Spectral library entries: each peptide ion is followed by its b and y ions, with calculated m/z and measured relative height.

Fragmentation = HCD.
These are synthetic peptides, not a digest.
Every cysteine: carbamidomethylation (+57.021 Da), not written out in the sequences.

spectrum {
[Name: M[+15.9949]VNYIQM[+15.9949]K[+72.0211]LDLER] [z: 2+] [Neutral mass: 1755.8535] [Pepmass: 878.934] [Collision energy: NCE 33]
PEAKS
175.119 [47.3] y1
247.111 [86.2] b2
304.162 [20.1] y2
361.154 [100.0] b3
417.246 [62.9] y3
524.217 [58.5] b4
532.273 [53.9] y4
560.787 [2.5] y8 2+
617.329 [2.9] y9 2+
637.301 [7.1] b5
645.357 [36.5] y5
765.360 [2.6] b6
845.473 [52.3] y6
912.395 [2.5] b7
992.508 [39.4] y7
1120.567 [85.4] y8
1233.651 [52.1] y9
1396.714 [31.6] y10
1510.757 [32.4] y11
1609.825 [4.1] y12
}

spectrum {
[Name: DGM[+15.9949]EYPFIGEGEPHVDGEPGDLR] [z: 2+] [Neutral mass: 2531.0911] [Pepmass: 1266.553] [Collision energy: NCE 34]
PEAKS
175.119 [16.0] y1
288.203 [100.0] y2
320.091 [27.4] b3
403.230 [1.7] y3
449.134 [30.8] b4
460.251 [1.4] y4
557.304 [70.3] y5
596.291 [5.1] y11 2+
612.197 [10.2] b5
686.347 [3.0] y6
709.250 [3.7] b6
743.368 [69.9] y7
782.355 [5.5] y15 2+
838.897 [2.1] y16 2+
856.318 [5.8] b7
858.395 [28.6] y8
957.464 [11.3] y9
960.958 [21.3] y18 2+
969.402 [4.9] b8
1042.490 [4.0] y19 2+
1094.522 [6.6] y10
1191.575 [72.9] y11
1320.618 [3.3] y12
1377.639 [21.3] y13
1506.682 [7.6] y14
1563.703 [40.1] y15
1676.787 [7.1] y16
1823.856 [2.8] y17
1920.909 [15.9] y18
}

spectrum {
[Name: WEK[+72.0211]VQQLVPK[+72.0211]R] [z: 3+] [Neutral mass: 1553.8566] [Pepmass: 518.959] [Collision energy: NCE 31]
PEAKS
175.119 [27.6] y1
236.648 [11.0] y3 2+
258.626 [0.6] b3 2+
308.160 [3.5] b4 2+
316.129 [2.4] b2
342.724 [0.1] y5 2+
372.190 [14.4] b5 2+
375.235 [2.6] y2
436.219 [7.5] b6 2+
472.288 [100.0] y3
492.761 [0.9] b7 2+
516.245 [15.5] b3
571.356 [33.7] y4
615.314 [16.2] b4
684.440 [16.6] y5
743.372 [9.9] b5
812.499 [4.4] y6
871.431 [10.7] b6
940.557 [0.3] y7
984.515 [2.3] b7
1083.583 [0.4] b8
}

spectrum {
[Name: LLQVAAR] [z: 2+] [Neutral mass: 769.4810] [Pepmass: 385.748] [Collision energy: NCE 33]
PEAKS
175.119 [30.0] y1
227.175 [5.4] b2
246.156 [0.2] y2
272.664 [0.7] y5 2+
317.193 [0.8] y3
329.206 [0.5] y6 2+
355.234 [0.7] b3
416.262 [22.6] y4
544.320 [100.0] y5
657.404 [47.3] y6
}

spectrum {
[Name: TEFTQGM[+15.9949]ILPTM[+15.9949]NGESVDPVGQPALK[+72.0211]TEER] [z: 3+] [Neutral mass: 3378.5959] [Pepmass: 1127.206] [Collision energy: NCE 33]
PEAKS
175.119 [12.4] y1
231.098 [11.9] b2
304.162 [10.5] y2
378.166 [4.0] b3
433.204 [4.8] y3
479.214 [2.9] b4
508.275 [12.1] y8 2+
534.252 [14.2] y4
664.294 [2.7] b6
698.875 [5.2] y12 2+
734.368 [18.0] y5
811.329 [4.6] b7
847.452 [11.5] y6
918.489 [6.5] y7
924.413 [8.7] b8
1015.542 [100.0] y8
1037.497 [8.9] b9
1143.600 [5.8] y9
1200.622 [45.5] y10
1299.690 [4.0] y11
1396.743 [59.1] y12
1511.770 [19.1] y13
1697.870 [4.3] y15
}

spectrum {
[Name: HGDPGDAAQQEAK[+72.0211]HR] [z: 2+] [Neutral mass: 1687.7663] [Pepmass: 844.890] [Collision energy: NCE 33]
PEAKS
175.119 [59.0] y1
195.088 [46.6] b2
310.115 [100.0] b3
690.337 [46.9] y12 2+
1110.565 [33.3] y9
1379.666 [97.0] y12
}

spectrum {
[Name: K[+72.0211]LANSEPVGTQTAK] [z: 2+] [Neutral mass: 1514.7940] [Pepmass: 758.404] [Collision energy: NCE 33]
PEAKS
147.113 [7.9] y1
218.150 [6.9] y2
314.207 [36.5] b2
319.198 [8.0] y3
385.245 [40.9] b3
401.227 [2.4] y8 2+
447.256 [8.0] y4
499.287 [5.9] b4
548.304 [6.2] y5
566.286 [4.1] y11 2+
586.320 [3.6] b5
605.325 [31.4] y6
704.394 [5.1] y7
715.362 [4.0] b6
801.446 [100.0] y8
930.489 [13.6] y9
1017.521 [24.0] y10
1131.564 [29.1] y11
1202.601 [63.4] y12
1298.659 [3.3] b12
1315.685 [9.1] y13
}

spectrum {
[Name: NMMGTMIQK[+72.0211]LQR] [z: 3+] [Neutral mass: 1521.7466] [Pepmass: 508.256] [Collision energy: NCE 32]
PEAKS
175.119 [43.8] y1
208.634 [2.3] y3 2+
246.091 [24.8] b2
303.178 [36.5] y2
308.692 [6.4] y4 2+
372.722 [6.3] y5 2+
377.131 [11.2] b3
416.262 [66.3] y3
429.264 [3.9] y6 2+
434.153 [3.1] b4
494.784 [2.4] y7 2+
535.200 [7.1] b5
545.308 [1.0] y8 2+
554.253 [1.3] b9 2+
616.378 [73.2] y4
639.339 [1.7] y10 2+
666.241 [7.2] b6
744.436 [100.0] y5
779.325 [3.3] b7
857.520 [21.9] y6
907.383 [0.5] b8
988.561 [4.2] y7
1089.609 [2.2] y8
1146.630 [2.5] y9
}

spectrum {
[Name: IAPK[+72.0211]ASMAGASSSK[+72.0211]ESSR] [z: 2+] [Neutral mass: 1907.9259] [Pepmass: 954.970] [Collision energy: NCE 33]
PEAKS
175.119 [13.5] y1
185.128 [4.4] b2
349.183 [10.1] y3
478.226 [8.1] y4
553.334 [4.8] b5
765.374 [7.3] y6
852.406 [15.0] y7
862.910 [49.8] y16 2+
939.438 [33.2] y8
1010.475 [19.9] y9
1067.496 [100.0] y10
1138.533 [82.0] y11
1269.574 [45.9] y12
1356.606 [77.7] y13
1427.643 [91.4] y14
1627.759 [10.0] y15
1724.812 [10.0] y16
}

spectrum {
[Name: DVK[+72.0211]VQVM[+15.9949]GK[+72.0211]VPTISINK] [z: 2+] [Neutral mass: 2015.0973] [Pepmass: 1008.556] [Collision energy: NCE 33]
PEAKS
147.113 [71.5] y1
261.156 [23.1] y2
415.219 [96.5] b3
461.272 [38.1] y4
514.287 [15.7] b4
574.356 [12.3] y5
741.414 [15.9] b6
772.456 [100.0] y7
871.525 [27.8] y8
935.503 [13.9] b16 2+
1128.662 [15.6] y10
}

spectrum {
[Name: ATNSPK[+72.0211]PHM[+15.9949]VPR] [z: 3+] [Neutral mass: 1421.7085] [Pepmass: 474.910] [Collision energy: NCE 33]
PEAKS
173.092 [23.4] b2
175.119 [11.9] y1
272.172 [15.9] y2
287.135 [2.2] b3
328.171 [8.2] y5 2+
371.240 [6.2] y3
374.167 [2.2] b4
376.697 [19.3] y6 2+
476.755 [12.4] y7 2+
518.276 [9.3] y4
525.282 [43.4] y8 2+
568.798 [16.7] y9 2+
625.819 [3.3] y10 2+
655.334 [7.3] y5
752.387 [100.0] y6
952.503 [6.4] y7
1049.556 [10.7] y8
}

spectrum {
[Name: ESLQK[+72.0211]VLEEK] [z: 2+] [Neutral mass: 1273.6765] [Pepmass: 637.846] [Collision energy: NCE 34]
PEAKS
147.113 [39.9] y1
217.082 [26.3] b2
276.155 [54.8] y2
330.166 [7.2] b3
405.198 [38.5] y3
409.237 [2.4] y6 2+
458.225 [4.2] b4
473.266 [3.9] y7 2+
500.271 [4.1] b8 2+
518.282 [99.2] y4
529.808 [6.0] y8 2+
617.350 [81.7] y5
658.341 [4.9] b5
757.409 [3.9] b6
817.467 [100.0] y6
945.525 [38.8] y7
1058.609 [15.3] y8
1145.641 [4.3] y9
}

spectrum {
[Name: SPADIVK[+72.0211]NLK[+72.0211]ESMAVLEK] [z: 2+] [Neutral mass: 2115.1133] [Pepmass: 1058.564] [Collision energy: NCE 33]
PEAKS
147.113 [18.6] y1
185.092 [22.4] b2
256.129 [17.9] b3
276.155 [14.1] y2
371.156 [100.0] b4
389.239 [29.2] y3
484.240 [48.7] b5
488.308 [17.9] y4
559.345 [18.3] y5
583.309 [20.1] b6
605.838 [4.1] b10 2+
670.359 [3.5] b11 2+
690.385 [7.4] y6
713.875 [6.3] b12 2+
777.417 [22.7] y7
783.425 [9.0] b7
897.468 [4.5] b8
906.460 [22.2] y8
1010.552 [11.7] b9
1106.576 [30.8] y9
1219.660 [18.9] y10
1333.703 [37.5] y11
1533.819 [33.9] y12
1632.888 [20.7] y13
}

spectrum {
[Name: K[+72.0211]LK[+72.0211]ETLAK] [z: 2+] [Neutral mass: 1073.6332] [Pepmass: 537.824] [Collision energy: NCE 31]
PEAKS
147.113 [100.0] y1
218.150 [34.6] y2
314.207 [35.5] b2
331.234 [5.1] y3
372.711 [3.8] b5 2+
429.253 [1.0] b6 2+
432.282 [20.8] y4
437.766 [1.2] y7 2+
514.324 [14.5] b3
561.324 [25.8] y5
643.366 [1.4] b4
744.414 [8.7] b5
761.440 [85.4] y6
857.498 [1.8] b6
874.524 [21.7] y7
928.535 [0.5] b7
}